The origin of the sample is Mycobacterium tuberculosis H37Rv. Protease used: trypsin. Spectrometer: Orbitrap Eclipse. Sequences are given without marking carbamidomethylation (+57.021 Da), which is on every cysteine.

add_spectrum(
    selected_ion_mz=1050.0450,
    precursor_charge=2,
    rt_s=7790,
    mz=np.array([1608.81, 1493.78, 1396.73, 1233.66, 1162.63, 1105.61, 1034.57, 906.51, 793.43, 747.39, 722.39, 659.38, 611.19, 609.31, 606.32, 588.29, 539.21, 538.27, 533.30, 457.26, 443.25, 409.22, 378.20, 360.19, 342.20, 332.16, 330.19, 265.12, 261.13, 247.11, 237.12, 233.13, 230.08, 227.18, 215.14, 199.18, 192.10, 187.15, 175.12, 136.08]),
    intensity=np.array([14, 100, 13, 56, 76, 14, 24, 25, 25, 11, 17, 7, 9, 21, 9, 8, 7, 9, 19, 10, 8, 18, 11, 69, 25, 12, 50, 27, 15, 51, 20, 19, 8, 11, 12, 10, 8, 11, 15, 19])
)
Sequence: YTLLDPYAGAQLALAEAYR - high
PTMs: none | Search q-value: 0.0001 | Species: Mycobacterium tuberculosis | Precursor neutral mass: 2098.075 Da | Stretches of unproven order: Y1-T2, A15-E16, A17-Y18
Matched peaks: 175.12 -> y1 +R; 409.22 -> y3 +AY; 609.31 -> y5 +AE; 722.39 -> y6 +L; 793.43 -> y7 +A; 906.51 -> y8 +L; 1034.57 -> y9 +Q; 1105.61 -> y10 +A; 1162.63 -> y11 +G; 1233.66 -> y12 +A; 1396.73 -> y13 +Y; 1493.78 -> y14 +P; 747.39 -> y14^2; 1608.81 -> y15 +D; 265.12 -> b2 +YT; 378.20 -> b3 +L; 606.32 -> b5 +LD; 247.11 -> b2-H2O; 360.19 -> b3-H2O; 237.12 -> a2; 187.15 -> int TL-CO; 199.18 -> int LL-CO; 215.14 -> int TL; 227.18 -> int LL; 233.13 -> int PY-CO; 261.13 -> int PY; 332.16 -> int PYA; 342.20 -> int LLD; 443.25 -> int TLLD; 136.08 -> imm Y